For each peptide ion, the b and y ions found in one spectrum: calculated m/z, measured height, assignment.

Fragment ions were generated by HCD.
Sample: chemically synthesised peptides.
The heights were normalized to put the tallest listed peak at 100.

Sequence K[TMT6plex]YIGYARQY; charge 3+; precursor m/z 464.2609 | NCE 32
182.081	3	y1
310.140	1	y2
350.674	1	y5++
466.241	5	y3
521.328	91	b2
537.278	23	y4
541.321	2	b7++
605.351	2	b8++
634.413	6	b3
691.434	7	b4
700.341	14	y5
757.363	100	y6
870.447	7	y7

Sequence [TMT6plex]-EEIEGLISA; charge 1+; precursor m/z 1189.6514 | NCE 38
177.087	1	y2
359.213	36	b1
488.255	100	b2
601.339	29	b3
730.382	36	b4
787.404	66	b5
900.488	25	b6
1013.572	4	b7
1100.604	1	b8

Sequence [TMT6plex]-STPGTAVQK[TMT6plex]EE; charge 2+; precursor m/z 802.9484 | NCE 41
317.202	100	b1
418.250	80	b2
515.303	1	b3
572.324	10	b4
594.327	4	y9++
634.361	40	y3
664.901	10	b9++
673.372	23	b5
729.422	7	b10++
744.409	43	b6
762.419	33	y4
843.477	18	b7
861.488	21	y5
932.525	13	y6
971.536	9	b8
1033.573	7	y7
1090.594	8	y8
1187.647	31	y9
1288.695	4	y10

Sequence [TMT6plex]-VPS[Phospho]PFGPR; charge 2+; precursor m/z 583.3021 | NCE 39
175.119	20	y1
272.172	9	y2
287.161	1	y5++
329.193	13	y3
329.239	100	b1
426.291	1	b2
476.262	2	y4
573.314	60	y5
837.365	1	y7

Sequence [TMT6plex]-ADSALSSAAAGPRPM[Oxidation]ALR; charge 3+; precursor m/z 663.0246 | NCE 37
175.119	100	y1
288.203	6	y2
301.207	15	b1
359.240	8	y3
416.234	51	b2
457.255	6	y8++
503.266	16	b3
574.303	62	b4
603.328	10	y5
607.327	2	y12++
687.387	34	b5
692.873	15	b13++
707.385	3	y14++
774.419	17	b6
786.420	11	y16++
843.933	3	y17++
850.435	8	b16++
906.977	11	b17++
932.489	12	b8
1003.526	11	b9
1074.563	8	b10
1131.584	5	b11

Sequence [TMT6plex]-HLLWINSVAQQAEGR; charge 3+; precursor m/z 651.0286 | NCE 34
175.119	7	y1
232.140	18	y2
240.660	4	b2++
297.202	7	b3++
361.183	8	y3
367.229	18	b1
390.242	45	b4++
432.220	20	y4
446.784	25	b5++
480.313	36	b2
503.805	18	b6++
547.321	23	b7++
560.279	19	y5
593.397	94	b3
688.337	24	y6
759.374	100	y7
779.477	60	b4
858.443	24	y8
892.561	19	b5
945.475	26	y9
1006.604	8	b6
1059.518	47	y10
1172.602	7	y11

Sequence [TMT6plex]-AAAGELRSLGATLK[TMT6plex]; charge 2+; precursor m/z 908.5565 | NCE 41
301.207	56	b1
372.244	60	b2
376.276	100	y1
443.282	31	b3
489.360	23	y2
500.303	14	b4
537.845	8	y8++
590.407	17	y3
594.387	34	y9++
629.346	63	b5
661.445	11	y4
664.380	7	b12++
718.466	29	y5
720.922	5	b13++
742.430	21	b6
758.456	6	y13++
831.550	19	y6
898.531	20	b7
918.582	25	y7
1074.683	4	y8
1155.668	4	b10
1187.767	9	y9
1373.831	5	y11

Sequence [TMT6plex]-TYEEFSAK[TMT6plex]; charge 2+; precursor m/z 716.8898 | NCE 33
331.218	100	b1
376.276	77	y1
447.313	45	y2
494.281	42	b2
534.345	62	y3
623.324	67	b3
681.413	74	y4
752.366	65	b4
810.456	45	y5
899.435	27	b5
939.498	31	y6
986.467	22	b6
1057.504	14	b7
1102.562	38	y7

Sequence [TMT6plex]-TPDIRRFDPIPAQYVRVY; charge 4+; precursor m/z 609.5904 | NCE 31
331.218	5	b1
410.898	69	b8+++
443.249	2	b9+++
480.944	8	b10+++
498.269	10	y8++
513.294	2	b11+++
536.319	2	y4
536.974	2	b12+++
543.298	100	b3
579.660	2	b13+++
615.843	11	b8++
631.688	85	y15+++
664.370	1	b9++
699.382	5	y5
720.912	5	b10++
827.441	3	y6
898.478	3	y7
995.531	11	y8
1205.668	16	y10

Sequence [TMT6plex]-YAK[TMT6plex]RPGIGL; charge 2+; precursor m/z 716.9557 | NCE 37
189.123	5	y2
302.207	3	y3
393.234	62	b1
456.282	34	y5
464.271	21	b2
485.324	4	y7++
489.318	100	b4++
520.843	13	y8++
537.845	3	b5++
566.356	23	b6++
612.383	19	y6
622.898	18	b7++
651.408	28	b8++
969.641	12	y7
1040.678	30	y8